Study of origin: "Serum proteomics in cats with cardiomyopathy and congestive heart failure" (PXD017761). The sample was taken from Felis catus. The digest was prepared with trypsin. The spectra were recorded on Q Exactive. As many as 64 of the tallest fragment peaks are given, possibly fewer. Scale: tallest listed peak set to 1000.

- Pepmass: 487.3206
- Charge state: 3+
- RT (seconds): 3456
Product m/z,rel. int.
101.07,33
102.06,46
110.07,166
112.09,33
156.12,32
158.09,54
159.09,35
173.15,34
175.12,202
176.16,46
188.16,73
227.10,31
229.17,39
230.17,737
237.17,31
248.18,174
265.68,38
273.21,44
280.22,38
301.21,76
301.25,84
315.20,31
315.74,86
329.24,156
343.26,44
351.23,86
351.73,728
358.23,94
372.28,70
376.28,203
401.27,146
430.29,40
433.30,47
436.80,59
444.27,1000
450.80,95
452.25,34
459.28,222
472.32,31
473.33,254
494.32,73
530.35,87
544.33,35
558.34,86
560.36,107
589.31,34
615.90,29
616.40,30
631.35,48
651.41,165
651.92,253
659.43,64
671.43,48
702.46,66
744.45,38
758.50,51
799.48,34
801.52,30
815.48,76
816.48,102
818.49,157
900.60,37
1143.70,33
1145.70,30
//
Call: [TMT6plex]-VDVK[TMT6plex]SPK[TMT6plex]
Probability: 0.75
Lower-ranked matches: [TMT6plex]-VDK[TMT6plex]VSPK[TMT6plex] [0.15]
The order of two neighbouring residues is in doubt.
Observed mass: 1458.940 Da
Peak labels (best match):
| m/z | ion |
|---|---|
| 376.28 | y1 |
| 473.33 | y2 |
| 237.17 | y2(2+) |
| 560.36 | y3 |
| 329.24 | b1 |
| 444.27 | b2 |
| 900.60 | b4 |
| 450.80 | b4(2+) |
| 494.32 | b5(2+) |
| 301.25 | a1 |
| 230.17 | intact tag |